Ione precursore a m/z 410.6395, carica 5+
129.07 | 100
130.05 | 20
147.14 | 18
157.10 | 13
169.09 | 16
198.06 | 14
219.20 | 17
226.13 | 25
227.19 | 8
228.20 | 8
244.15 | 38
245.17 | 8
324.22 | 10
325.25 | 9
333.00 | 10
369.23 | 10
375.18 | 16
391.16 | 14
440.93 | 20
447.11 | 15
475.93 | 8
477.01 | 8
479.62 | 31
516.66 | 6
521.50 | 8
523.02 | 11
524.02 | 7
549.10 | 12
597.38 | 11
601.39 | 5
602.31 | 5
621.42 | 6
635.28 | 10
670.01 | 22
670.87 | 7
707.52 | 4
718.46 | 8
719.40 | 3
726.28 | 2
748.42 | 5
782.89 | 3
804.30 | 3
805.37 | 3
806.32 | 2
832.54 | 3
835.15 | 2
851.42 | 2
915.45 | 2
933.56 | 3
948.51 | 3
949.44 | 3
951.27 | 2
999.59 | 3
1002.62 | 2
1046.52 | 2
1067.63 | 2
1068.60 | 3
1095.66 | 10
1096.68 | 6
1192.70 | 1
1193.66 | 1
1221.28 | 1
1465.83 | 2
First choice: M(ox)AAPVKPPATRPKPTVFPK
Posterior probability: 99%
Not ruled out: none found
Calculated mass: 2048.1605 Da
Cleavages seen: 8 of 18
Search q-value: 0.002
Protein: SLIT-ROBO Rho GTPase-activating protein 2 (Srgap2, Q91Z67)
Position in protein: 1030-1048
Order not fixed by the main ion series: M1-A2, A3-V5, A9-V16
Annotation: y1-18 (129.07), y2 (244.15), y13^3 (479.62), y2-18 (226.13), y12^2 (670.01), y1 (147.14), b2 (219.20), y12^3 (447.11), y3 (391.16), b6-17 (597.38), b18^3 (635.28), b4-18 (369.23), y13^2 (718.46), y11^2 (621.42), y14^2 (782.89)

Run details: The sample was taken from Mus musculus. Recorded for this sample: strain: Swiss; material: brain synaptic membrane fraction; time: postnatal day 15; extract: co-immunoprecipitation, on-bead tryptic digest. The digestion used trypsin. These are HCD spectra acquired on Orbitrap Fusion. Expect fragment mass errors of up to 0.5 m/z.